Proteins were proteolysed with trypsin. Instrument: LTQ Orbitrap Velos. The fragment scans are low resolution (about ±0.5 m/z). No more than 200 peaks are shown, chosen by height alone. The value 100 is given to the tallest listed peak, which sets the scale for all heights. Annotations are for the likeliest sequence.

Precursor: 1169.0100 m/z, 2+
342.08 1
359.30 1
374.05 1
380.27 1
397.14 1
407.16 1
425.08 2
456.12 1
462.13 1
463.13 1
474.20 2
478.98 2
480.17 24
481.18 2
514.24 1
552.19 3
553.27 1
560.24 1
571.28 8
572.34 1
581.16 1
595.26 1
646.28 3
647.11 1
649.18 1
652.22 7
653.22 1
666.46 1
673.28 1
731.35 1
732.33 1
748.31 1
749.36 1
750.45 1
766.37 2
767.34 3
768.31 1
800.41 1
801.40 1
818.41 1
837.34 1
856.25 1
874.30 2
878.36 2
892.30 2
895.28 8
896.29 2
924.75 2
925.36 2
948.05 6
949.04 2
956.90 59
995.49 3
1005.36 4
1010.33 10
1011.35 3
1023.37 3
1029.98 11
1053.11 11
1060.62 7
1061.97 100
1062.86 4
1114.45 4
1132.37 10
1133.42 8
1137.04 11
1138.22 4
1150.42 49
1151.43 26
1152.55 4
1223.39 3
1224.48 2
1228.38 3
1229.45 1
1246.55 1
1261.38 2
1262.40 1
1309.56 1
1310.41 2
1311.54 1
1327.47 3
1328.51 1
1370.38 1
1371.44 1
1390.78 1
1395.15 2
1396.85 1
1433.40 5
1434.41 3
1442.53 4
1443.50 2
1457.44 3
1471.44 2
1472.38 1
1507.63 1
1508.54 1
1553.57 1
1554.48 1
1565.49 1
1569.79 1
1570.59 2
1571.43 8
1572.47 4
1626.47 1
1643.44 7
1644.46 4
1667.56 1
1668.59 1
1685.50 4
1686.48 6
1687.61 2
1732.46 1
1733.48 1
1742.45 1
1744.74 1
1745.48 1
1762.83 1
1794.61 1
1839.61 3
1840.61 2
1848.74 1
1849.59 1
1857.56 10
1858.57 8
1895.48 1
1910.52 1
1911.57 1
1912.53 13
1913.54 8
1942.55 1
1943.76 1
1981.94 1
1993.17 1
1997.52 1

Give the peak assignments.
480.17: y4
652.22: y6 +GD
767.34: y7 +D
895.28: y8 +Q
1010.33: y9 +D
1223.39: y11 +NV
1457.44: y13 +SM(ox)
1571.43: y14 +N
1686.48: y15 +D
1912.53: y17 +PE
956.90: y17++
1061.97: y19++ +PL
1114.45: b10
1228.38: b11 +N
1327.47: b12 +V
1442.53: b13 +D
1685.50: b15 +QD
1857.56: b17 +GD
1053.11: y19-H2O++
1839.61: b17-H2O
481.18: y4 isotope
653.22: y6 isotope
768.31: y7 isotope
896.29: y8 isotope
1011.35: y9 isotope
1224.48: y11 isotope
1229.45: b11 isotope
1328.51: b12 isotope
1443.50: b13 isotope
1572.47: y14 isotope
1687.61: y15 isotope
1858.57: b17 isotope
1913.54: y17 isotope

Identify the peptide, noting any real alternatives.
LTPLPEDNSM(ox)NVDQDGDPSDR(+6) (confident)

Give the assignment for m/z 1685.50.
m/z 1685.50, ion b15, the first 15 residues (LTPLPEDNSMNVDQD), charge 1+.

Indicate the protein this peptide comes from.
DNA-dependent protein kinase catalytic subunit (PRKDC, P78527), residues 3197 to 3217.

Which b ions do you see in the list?
b10, b11, b12, b13, b15 and b17.